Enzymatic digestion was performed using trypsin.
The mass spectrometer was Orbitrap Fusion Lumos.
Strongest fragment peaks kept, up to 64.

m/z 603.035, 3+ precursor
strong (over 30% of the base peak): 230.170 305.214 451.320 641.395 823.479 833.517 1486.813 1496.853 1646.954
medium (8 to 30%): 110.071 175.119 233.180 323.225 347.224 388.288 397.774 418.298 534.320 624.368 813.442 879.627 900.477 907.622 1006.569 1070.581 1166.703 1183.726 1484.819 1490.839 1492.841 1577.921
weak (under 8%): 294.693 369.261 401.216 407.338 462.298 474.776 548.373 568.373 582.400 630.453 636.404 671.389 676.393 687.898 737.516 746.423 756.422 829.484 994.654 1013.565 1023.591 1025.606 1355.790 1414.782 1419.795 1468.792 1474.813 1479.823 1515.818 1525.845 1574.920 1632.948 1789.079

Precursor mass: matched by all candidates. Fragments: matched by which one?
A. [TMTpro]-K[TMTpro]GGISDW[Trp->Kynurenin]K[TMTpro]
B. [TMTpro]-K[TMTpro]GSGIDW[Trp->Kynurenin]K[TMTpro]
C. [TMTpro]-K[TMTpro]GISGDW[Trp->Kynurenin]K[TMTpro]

The answer is C.

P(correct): 90%
Ion assignments: 451.320 y1, 641.395 y2, 305.214 whole tag, 1166.703 b6, 900.477 y5, 1070.581 y7, 907.622 b3, 879.627 a3, 813.442 y4, 397.774 b2(2+), 624.368 y2-NH3, 369.261 b1(2+), 1013.565 y6, 994.654 b4, 737.516 b1, 756.422 y3